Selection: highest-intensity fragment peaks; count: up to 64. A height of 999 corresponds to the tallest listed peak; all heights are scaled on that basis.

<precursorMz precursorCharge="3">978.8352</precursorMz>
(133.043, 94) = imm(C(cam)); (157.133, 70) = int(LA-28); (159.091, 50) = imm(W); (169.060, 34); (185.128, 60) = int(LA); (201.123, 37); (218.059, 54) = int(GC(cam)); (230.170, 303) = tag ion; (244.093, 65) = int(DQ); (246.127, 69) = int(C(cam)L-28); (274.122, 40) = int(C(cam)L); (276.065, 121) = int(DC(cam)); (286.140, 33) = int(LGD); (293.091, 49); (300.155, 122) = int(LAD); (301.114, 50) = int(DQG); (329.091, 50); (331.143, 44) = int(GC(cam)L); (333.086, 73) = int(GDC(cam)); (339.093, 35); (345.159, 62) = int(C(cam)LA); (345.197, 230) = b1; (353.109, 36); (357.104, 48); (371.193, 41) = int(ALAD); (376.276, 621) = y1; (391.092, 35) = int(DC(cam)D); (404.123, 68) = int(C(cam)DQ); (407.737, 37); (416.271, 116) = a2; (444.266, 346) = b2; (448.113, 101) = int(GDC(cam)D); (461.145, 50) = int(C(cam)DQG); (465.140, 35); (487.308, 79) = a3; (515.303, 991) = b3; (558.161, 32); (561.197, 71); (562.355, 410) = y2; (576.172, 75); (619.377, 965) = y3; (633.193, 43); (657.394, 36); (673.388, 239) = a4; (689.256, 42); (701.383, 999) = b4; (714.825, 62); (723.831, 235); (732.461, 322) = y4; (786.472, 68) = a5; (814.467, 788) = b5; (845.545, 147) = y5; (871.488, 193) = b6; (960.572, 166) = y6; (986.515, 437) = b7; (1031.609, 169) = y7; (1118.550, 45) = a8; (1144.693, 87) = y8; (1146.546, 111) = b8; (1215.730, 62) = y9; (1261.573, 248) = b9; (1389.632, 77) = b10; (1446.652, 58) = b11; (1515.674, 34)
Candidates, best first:
- (tmt)-DVAWLGDC(cam)DQGC(cam)LALADLLGWK(tmt)	secure, 99%
PTMs: a TMT 6/10/11-plex tag on the N-terminus, carbamidomethylation on C8, carbamidomethylation on C12 and a TMT 6/10/11-plex tag on K22 | Molecular formula: C125[13C]8H206N30[15N]2O38S2 | Mass error: +0.6 ppm | Share of listed intensity explained: 91% | Bonds covered: 20 of 21 | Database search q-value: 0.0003 | Measured neutral mass: 2933.484 Da

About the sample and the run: Sample: Rattus norvegicus. Conditions of this sample: material: whole brain. The digesting enzyme was trypsin. How were the spectra acquired? On Orbitrap Fusion, using HCD.